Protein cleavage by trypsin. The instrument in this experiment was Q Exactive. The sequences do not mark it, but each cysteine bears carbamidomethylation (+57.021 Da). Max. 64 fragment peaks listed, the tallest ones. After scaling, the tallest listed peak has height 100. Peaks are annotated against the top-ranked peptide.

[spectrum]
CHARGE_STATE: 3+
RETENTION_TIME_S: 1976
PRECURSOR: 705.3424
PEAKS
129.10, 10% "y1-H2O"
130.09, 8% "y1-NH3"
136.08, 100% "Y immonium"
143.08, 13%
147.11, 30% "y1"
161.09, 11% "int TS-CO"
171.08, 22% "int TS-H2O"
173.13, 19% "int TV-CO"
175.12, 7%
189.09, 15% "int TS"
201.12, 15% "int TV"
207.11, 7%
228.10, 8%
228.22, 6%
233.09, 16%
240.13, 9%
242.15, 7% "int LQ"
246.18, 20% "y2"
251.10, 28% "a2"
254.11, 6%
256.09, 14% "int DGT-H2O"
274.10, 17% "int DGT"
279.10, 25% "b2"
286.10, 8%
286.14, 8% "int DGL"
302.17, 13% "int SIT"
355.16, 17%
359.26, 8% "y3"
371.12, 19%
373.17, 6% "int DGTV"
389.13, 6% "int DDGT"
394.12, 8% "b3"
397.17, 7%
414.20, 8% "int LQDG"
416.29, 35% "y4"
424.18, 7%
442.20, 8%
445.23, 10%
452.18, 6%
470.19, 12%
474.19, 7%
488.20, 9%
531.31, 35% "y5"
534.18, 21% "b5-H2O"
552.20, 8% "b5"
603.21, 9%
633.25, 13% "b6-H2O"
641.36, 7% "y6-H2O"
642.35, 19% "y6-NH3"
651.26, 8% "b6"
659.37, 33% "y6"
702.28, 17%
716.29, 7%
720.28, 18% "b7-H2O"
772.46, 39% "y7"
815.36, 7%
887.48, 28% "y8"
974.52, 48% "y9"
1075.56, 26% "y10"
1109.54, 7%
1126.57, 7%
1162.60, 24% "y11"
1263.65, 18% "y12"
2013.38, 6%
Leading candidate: YDDGTVSITSTSDLQDGLVK
Est. probability: 0.99
Modified residues: none
Elemental formula: C89H144N22O37
Calculated mass: 2113.0063 Da
Error: -0.4 ppm
Share of listed intensity explained: 76%
Backbone bonds with an ion: 16 of 19
Observed mass: 2113.005 Da
Residues whose order the peaks leave open: Y1-D2, G4-T5, S7-I8